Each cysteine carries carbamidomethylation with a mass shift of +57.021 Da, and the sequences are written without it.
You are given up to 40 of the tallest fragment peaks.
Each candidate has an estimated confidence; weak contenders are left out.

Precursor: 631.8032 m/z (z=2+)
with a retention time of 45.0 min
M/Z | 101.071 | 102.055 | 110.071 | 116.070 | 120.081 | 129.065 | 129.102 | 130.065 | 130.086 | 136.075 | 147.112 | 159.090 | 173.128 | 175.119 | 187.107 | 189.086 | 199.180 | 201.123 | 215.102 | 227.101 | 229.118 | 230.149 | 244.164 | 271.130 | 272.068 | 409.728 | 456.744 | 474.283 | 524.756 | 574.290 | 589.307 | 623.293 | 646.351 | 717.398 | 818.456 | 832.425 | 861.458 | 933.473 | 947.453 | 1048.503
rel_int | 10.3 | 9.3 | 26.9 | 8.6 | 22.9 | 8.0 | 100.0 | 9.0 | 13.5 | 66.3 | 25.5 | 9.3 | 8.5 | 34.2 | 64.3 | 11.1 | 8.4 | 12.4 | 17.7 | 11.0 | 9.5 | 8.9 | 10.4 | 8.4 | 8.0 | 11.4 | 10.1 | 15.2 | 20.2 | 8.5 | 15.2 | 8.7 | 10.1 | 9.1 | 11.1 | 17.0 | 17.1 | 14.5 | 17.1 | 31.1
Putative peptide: DVDDTKDWIR [0.99]
Modified residues: none | Elemental formula: C54H83N15O20 | Matched intensity: 37%
Ions assigned: imm. W 159.090, y1 175.119, a2 187.107, b2 215.102, y6^2 409.728, y3 474.283, y8^2 524.756, y9^2 574.290, y4 589.307, p-NH3^2 623.293, y5 717.398, y6 818.456, y7 933.473, y8 1048.503

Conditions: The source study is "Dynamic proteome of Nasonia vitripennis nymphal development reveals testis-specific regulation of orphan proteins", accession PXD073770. Sample origin: Nasonia vitripennis. Cleavage enzyme: trypsin. Acquisition was done on Q Exactive HF.